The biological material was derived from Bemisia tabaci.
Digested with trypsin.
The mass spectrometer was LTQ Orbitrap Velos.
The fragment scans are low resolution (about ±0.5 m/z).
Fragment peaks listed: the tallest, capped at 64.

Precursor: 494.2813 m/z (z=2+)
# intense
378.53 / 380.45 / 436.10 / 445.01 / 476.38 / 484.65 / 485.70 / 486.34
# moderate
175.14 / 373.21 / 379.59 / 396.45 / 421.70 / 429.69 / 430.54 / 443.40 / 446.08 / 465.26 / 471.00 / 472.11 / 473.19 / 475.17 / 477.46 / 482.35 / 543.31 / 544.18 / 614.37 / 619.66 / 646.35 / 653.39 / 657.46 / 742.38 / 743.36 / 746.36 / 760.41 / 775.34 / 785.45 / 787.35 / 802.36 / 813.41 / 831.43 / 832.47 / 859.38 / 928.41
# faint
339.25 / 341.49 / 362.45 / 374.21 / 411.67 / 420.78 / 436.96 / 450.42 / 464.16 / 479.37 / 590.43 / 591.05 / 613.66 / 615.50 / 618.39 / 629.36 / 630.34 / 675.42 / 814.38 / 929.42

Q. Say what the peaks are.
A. 175.14 is y1 +R, 374.21 is y3 +QA, 629.36 is y6 +ALA, 760.41 is y7 +M, 831.43 is y8 +A, 543.31 is b5, 614.37 is b6 +A, 742.38 is b7 +Q, 813.41 is b8 +A, 785.45 is a8, 485.70 is prec-H2O++, 615.50 is b6 13C, 832.47 is y8 13C

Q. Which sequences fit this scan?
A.
* RAMALAQAR: high, 99%

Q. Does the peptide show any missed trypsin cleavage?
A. 1 in total, after R1.

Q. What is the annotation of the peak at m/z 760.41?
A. mz=760.41; ion=y7; description=the last 7 residues (MALAQAR), charge 1+

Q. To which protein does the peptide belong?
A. Uncharacterized protein (BEMITA_LOCUS10623, A0A9P0AI44), residues 40 to 48.